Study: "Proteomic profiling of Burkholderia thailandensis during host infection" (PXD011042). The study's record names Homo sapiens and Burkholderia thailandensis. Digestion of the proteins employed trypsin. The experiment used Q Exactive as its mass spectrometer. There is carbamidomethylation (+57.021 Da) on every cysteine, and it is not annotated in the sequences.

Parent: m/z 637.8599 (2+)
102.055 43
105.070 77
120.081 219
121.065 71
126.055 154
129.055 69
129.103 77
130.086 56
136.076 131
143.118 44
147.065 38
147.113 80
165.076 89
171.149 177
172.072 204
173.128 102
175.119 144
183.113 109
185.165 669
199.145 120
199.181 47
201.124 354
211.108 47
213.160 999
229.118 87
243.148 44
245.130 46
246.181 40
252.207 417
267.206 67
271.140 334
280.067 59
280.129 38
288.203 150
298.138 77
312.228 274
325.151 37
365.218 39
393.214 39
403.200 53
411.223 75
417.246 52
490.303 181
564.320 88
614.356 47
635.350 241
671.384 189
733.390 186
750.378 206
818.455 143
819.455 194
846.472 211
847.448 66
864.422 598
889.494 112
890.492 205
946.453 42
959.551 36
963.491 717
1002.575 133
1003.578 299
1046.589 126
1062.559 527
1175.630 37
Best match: VLVVNDAFELR
Estimated confidence: firm
Modifications: none; Formula: C58H95N15O17; Calculated monoisotopic mass: 1273.7030 Da; Mass error: +1.7 ppm; Explained intensity: 49%; Cleavages seen: 9 of 10; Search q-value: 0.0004; Taxon: Burkholderia thailandensis; Measured neutral mass: 1273.705 Da; Order not shown by the fragments: V1-L2
Annotation: 213.160 b2 | 963.491 y8 | 185.165 a2 | 864.422 y7 | 1062.559 y9 | 312.228 b3 | 635.350 y5 | 120.081 imm(F) | 750.378 y6 | 171.149 int. VV-28 | 288.203 y2 | 175.119 y1 | 199.145 int. VV | 564.320 y4 | 417.246 y3 | 102.055 imm(E)